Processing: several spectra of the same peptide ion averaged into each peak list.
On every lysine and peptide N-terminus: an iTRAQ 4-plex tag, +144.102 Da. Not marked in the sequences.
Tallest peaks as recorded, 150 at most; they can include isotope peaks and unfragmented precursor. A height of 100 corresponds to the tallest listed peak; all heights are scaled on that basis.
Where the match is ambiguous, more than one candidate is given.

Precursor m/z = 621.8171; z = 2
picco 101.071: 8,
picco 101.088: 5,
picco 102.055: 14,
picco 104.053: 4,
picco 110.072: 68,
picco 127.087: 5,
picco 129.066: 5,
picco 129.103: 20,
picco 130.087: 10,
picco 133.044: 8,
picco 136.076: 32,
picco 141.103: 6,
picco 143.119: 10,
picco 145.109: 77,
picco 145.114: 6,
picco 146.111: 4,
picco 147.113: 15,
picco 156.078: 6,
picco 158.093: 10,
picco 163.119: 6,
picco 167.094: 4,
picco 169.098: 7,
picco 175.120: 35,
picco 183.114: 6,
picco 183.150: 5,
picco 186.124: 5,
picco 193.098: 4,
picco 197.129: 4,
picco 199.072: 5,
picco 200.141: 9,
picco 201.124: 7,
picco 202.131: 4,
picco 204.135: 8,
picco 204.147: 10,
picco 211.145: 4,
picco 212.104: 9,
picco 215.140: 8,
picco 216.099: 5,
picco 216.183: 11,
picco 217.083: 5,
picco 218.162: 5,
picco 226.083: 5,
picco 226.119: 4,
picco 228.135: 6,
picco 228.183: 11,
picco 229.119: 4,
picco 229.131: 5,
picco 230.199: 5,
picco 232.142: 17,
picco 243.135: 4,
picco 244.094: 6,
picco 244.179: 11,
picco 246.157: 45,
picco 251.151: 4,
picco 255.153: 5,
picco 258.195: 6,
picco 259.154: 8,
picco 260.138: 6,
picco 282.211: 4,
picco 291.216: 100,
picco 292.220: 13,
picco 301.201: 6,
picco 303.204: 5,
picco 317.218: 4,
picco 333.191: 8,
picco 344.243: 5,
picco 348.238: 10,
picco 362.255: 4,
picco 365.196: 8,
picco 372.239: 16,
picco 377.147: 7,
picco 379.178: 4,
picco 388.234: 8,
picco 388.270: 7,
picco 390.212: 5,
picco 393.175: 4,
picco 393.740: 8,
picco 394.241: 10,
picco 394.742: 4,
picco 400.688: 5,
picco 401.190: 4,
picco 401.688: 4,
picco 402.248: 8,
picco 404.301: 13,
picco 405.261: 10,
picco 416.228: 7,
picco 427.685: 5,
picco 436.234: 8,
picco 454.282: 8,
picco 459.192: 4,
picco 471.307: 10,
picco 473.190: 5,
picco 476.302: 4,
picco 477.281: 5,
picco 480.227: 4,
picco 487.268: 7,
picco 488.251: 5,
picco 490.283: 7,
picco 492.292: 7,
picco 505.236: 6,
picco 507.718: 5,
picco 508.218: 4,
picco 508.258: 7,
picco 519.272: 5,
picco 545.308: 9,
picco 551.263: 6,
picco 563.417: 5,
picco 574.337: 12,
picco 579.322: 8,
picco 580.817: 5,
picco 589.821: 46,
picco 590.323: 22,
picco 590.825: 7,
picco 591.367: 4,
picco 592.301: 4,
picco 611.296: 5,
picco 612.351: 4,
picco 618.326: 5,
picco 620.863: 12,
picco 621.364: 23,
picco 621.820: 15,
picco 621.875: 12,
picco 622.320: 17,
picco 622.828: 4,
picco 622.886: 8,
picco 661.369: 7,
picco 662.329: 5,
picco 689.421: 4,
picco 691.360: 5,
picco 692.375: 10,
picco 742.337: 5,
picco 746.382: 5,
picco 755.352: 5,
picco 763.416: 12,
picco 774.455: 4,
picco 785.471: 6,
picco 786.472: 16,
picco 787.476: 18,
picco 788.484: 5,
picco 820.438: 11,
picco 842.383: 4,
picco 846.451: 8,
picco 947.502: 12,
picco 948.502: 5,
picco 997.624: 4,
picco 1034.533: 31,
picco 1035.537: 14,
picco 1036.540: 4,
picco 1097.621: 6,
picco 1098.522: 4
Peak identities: 145.109 -> tag ion | 589.821 -> prec-CH4SO(2+) | 246.157 -> y2 | 175.120 -> y1 | 590.323 -> prec-CH4SO(2+) 13C | 232.142 -> b1 | 622.320 -> prec(2+) 13C | 621.820 -> prec(2+) | 102.055 -> immonium E | 763.416 -> y7 | 947.502 -> y9-CH4SO | 158.093 -> y1-NH3 | 204.147 -> a1 | 692.375 -> y6 | 545.308 -> y5 | 846.451 -> y8-CH4SO | 333.191 -> b2 | 487.268 -> b4-CH4SO | 590.825 -> prec-CH4SO(2+) 13C2 | 416.228 -> b3-CH4SO | 551.263 -> b4 | 691.360 -> b6-CH4SO | 746.382 -> y7-NH3 | 948.502 -> y9-CH4SO 13C | 229.131 -> y2-NH3 | 755.352 -> b6 | 480.227 -> b3 | 622.828 -> prec(2+) 13C2 | 146.111 -> tag ion 13C | 104.053 -> immonium M
Best match: STM[Oxidation]AFGIEAR
Posterior probability: 90%
Formula: C50[13C]3H87N14[15N]O17S; Calculated mass: 1241.6196 Da; Bond coverage: 8 of 9; Stretches of unproven order: I7-E8

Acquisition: Organism(s): Plasmodium falciparum. Fragmentation = HCD.